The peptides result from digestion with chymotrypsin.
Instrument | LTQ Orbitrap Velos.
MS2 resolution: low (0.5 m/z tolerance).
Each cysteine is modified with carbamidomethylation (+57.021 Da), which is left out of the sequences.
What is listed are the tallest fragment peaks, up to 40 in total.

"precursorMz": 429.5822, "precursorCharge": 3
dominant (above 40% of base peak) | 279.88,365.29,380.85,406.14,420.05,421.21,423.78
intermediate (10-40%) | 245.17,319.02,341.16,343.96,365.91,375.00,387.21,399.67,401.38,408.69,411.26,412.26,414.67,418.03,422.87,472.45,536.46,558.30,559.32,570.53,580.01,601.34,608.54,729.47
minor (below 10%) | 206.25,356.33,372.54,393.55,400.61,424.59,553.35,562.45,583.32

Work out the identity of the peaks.
421.21	y3
558.30	y4
279.88	y4++
343.96	y5++
408.69	y6++
472.45	y7++
536.46	y8++
580.01	y9++
387.21	y9+++
608.54	y10++
406.14	y10+++
601.34	b6
729.47	b7
365.29	b7++
583.32	b6-H2O
356.33	b7-H2O++
423.78	parent-H2O+++
559.32	y4 M+1

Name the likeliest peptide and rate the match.
AGSKKEKHVRF
Estimated confidence: 99%

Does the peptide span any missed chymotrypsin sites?
There are none.

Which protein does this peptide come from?
Netrin-G2 (NTNG2, Q96CW9), residues 203 to 213.

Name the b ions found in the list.
b6 and b7.

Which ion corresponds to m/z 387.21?
m/z 387.21 = y9+++; the last 9 residues (SKKEKHVRF), charge 3+.